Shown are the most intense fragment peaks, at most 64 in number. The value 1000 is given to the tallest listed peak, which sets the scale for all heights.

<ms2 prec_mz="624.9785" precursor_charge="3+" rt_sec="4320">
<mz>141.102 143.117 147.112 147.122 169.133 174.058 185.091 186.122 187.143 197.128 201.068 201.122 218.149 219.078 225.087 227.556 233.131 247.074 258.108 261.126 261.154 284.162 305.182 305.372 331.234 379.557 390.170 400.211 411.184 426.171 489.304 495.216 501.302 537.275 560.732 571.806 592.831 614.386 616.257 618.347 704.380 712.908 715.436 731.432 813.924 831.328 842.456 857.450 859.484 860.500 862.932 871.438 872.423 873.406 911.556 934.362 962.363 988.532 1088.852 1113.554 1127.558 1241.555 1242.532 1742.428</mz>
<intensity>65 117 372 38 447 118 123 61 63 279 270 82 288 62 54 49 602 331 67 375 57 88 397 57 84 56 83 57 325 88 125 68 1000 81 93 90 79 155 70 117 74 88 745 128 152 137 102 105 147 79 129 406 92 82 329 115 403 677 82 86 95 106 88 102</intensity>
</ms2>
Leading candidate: MDSDDRNQPVTLPVSAK - 0.99
Mods: none | Calculated mass: 1871.9047 Da | Precursor mass error: +4.8 ppm | Bond coverage: 9 of 16 | Source protein: Uncharacterized protein (Bd1355, Q6MNA5) | Organism: Bdellovibrio bacteriovorus | Residues whose order the peaks leave open: S3-Q8, P9-V10, P13-V14
Fragment assignments: 147.112 (y_1), 169.133 (int(PV-CO)), 197.128 (int(PV)), 201.122 (y_2-NH3), 218.149 (y_2), 219.078 (a_2), 247.074 (b_2), 284.162 (int(PVS)), 305.182 (y_3), 501.302 (y_5), 614.386 (y_6), 704.380 (y_13-NH3^2+), 715.436 (y_7), 813.924 (y_15^2+), 862.932 (y_16-NH3^2+), 871.438 (y_16^2+), 911.556 (y_9), 934.362 (a_8), 962.363 (b_8)

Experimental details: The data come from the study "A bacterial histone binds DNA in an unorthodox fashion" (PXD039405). Whole cell extracts or sucrose-gradient fractions digested with LysC/trypsin (iST PreOmics kit); nano-LC C18 with DMSO/formic acid gradients; data-dependent positive mode on Q Exactive (HCD) or LTQ Orbitrap Velos (CID); MaxQuant label-free quantification. Conditions of this sample: organism: Bdellovibrio bacteriovorus; material: cells; extract: whole cell extract; method: Q Exactive, HCD, 120 min gradient. The protease used was trypsin. Tandem mass spectra were obtained by HCD.